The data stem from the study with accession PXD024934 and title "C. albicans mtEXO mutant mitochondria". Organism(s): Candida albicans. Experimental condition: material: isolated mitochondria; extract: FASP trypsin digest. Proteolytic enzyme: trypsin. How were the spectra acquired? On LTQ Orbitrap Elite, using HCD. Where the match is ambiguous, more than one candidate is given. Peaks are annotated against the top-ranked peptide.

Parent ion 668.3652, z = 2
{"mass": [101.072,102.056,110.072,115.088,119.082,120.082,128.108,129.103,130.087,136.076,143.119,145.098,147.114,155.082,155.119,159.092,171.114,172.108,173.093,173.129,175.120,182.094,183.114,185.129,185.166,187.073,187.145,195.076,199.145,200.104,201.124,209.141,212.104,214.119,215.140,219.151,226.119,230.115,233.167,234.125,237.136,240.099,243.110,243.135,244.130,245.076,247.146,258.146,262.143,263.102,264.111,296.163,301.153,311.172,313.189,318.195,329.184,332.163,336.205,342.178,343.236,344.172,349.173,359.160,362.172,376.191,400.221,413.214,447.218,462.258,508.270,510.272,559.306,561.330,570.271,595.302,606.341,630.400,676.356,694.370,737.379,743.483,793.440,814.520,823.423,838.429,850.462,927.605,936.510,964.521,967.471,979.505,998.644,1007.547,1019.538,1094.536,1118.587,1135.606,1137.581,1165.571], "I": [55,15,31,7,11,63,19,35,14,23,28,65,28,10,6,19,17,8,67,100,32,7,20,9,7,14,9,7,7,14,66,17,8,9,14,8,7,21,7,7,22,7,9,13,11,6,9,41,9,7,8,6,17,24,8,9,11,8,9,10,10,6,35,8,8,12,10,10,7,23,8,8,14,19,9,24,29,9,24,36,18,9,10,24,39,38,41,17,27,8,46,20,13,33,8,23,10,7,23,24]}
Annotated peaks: 147.114: y1+ +K; 262.143: y2+ +D; 349.173: y3+ +S; 462.258: y4+ +L; 561.330: y5+ +V; 676.356: y6+ +D; 823.423: y7+ +F; 936.510: y8+ +L; 1007.547: y9+ +A; 1135.606: y10+ +Q; 201.124: b2+ +VT; 329.184: b3+ +Q; 400.221: b4+ +A; 129.103: y1-H2O+; 130.087: y1-NH3+; 244.130: y2-H2O+; 1118.587: y10-NH3+; 559.306: y10-H2O++; 183.114: b2-H2O+; 311.172: b3-H2O+; 173.129: a2+; 301.153: int TQA; 313.189: int QAL; 362.172: int FDV; 376.191: int LFD; 101.072: Q immonium; 120.082: F immonium
Putative peptide: VTQALFDVLSDK
Posterior probability: 99%
Modified residues: none
Molecular formula: C60H98N14O20
Error: +5.7 ppm
Share of listed intensity explained: 38%
Protein: Thioredoxin domain-containing protein (CAALFM_CR03000CA, A0A1D8PSD5)
Position in protein: 87-98
Species: Candida albicans
Precursor neutral mass: 1334.716 Da
Another precursor seems to contribute: TAADEGVVSFWR (2+), giving 173.093: b2+; 175.120: y1+; 359.160: b4+; 508.270: y3+; 595.302: y4+; 694.370: y5+; 793.440: y6+; 850.462: y7+; 979.505: y8+; 1094.536: y9+; 1165.571: y10+